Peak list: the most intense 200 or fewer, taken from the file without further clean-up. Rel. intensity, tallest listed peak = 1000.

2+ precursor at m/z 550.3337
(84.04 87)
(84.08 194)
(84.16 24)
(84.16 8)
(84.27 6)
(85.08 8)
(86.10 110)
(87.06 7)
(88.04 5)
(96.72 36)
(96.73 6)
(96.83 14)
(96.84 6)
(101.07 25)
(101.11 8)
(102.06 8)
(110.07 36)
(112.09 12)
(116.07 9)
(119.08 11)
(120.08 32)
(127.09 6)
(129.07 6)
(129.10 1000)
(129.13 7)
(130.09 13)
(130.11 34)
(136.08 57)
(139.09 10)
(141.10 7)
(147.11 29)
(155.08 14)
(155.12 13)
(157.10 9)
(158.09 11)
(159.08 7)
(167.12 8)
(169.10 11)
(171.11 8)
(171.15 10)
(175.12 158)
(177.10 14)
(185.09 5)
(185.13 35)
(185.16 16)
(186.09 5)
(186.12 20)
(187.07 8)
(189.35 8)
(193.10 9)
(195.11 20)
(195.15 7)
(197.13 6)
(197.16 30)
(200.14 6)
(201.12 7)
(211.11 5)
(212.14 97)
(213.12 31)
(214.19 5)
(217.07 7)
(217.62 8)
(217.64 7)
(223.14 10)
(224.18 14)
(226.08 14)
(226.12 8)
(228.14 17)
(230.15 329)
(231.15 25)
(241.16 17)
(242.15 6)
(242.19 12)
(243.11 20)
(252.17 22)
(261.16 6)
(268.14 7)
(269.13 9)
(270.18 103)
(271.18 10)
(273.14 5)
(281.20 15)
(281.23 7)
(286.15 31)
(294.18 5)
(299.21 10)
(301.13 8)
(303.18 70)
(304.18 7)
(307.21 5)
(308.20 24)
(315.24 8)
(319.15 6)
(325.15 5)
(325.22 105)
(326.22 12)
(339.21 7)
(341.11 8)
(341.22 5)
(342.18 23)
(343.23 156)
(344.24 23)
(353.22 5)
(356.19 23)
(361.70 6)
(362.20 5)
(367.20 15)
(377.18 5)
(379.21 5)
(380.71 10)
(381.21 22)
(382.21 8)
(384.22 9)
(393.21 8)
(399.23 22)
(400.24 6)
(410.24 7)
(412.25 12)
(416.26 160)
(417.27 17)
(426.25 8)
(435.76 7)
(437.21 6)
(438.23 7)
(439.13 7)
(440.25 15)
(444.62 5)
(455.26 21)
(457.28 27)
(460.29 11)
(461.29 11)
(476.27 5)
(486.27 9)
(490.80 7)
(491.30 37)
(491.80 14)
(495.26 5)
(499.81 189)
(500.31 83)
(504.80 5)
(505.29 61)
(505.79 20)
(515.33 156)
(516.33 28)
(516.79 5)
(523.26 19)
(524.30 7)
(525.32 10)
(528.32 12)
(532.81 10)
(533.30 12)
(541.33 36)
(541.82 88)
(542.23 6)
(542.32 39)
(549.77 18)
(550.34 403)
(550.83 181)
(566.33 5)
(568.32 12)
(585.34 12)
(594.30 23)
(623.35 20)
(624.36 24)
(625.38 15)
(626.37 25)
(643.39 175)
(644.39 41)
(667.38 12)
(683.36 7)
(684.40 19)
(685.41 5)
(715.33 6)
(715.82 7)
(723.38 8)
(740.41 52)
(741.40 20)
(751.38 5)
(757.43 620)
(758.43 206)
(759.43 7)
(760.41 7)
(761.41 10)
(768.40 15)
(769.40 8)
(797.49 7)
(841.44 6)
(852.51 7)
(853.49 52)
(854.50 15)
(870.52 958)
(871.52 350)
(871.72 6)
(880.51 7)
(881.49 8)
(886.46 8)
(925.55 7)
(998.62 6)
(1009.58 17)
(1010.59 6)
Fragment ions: 175.12 is y1 +R, 303.18 is y2 +Q, 416.26 is y3 +L, 515.33 is y4 +V, 643.39 is y5 +Q, 757.43 is y6 +N, 870.52 is y7 +L, 435.76 is y7^2+, 998.62 is y8 +K, 499.81 is y8^2+, 230.15 is b2 +TK, 343.23 is b3 +L, 457.28 is b4 +N, 585.34 is b5 +Q, 684.40 is b6 +V, 797.49 is b7 +L, 925.55 is b8 +Q, 158.09 is y1-NH3, 286.15 is y2-NH3, 399.23 is y3-NH3, 626.37 is y5-NH3, 740.41 is y6-NH3, 853.49 is y7-NH3, 491.30 is y8-NH3^2+, 212.14 is b2-H2O, 213.12 is b2-NH3, 325.22 is b3-H2O, 440.25 is b4-NH3, 667.38 is b6-NH3, 315.24 is a3, 541.33 is prec-H2O^2+, 541.82 is prec-NH3^2+, 550.34 is prec^2+, 200.14 is int(LN-CO), 214.19 is int(KL-CO), 228.14 is int(LN), 242.15 is int(LQ), 242.19 is int(KL), 243.11 is int(NQ), 341.22 is int(QVL), 342.18 is int(NQV), 356.19 is int(LNQ), 455.26 is int(LNQV), 84.04 is Imm-Q-NH3, 84.08 is Imm-K-NH3, 86.10 is Imm-L/I, 87.06 is Imm-N, 101.07 is Imm-Q, 101.11 is Imm-K, 112.09 is Imm-R-NH3, 231.15 is b2 M+1, 304.18 is y2 M+1, 326.22 is b3-H2O M+1, 344.24 is b3 M+1, 400.24 is y3-NH3 M+1, 417.27 is y3 M+1, 491.80 is y8-NH3^2+ M+1, 500.31 is y8^2+ M+1, 516.33 is y4 M+1, 542.32 is prec-NH3^2+ M+1, 550.83 is prec^2+ M+1, 644.39 is y5 M+1, 758.43 is y6 M+1, 854.50 is y7-NH3 M+1, 871.52 is y7 M+1
Best candidate: TKLNQVLQR, high, 99%
Calculated monoisotopic mass: 1098.6509 Da | Mass error: +1.7 ppm | Protein: Putative cationic outer membrane protein OmpH (PBR_2906, D8DT43) | Residues: 121-129

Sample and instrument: Derived from Segatella baroniae B14. Prevotella bryantii B14 was grown anaerobically with or without monensin (ethanol vehicle control) and sampled over 72 h for label-free proteomics. The design compares monensin-treated and control cultures across time points, with triplicate cultures. Protein extraction, SDS-PAGE, in-gel tryptic digest, STAGE tips; nano-LC (C18, 110 min gradient) on Q Exactive HF-X, label-free quantification with MaxQuant. Sample details: strain: B14; material: cells; medium: M2-B. Digestion was done with trypsin. Frag. method: HCD.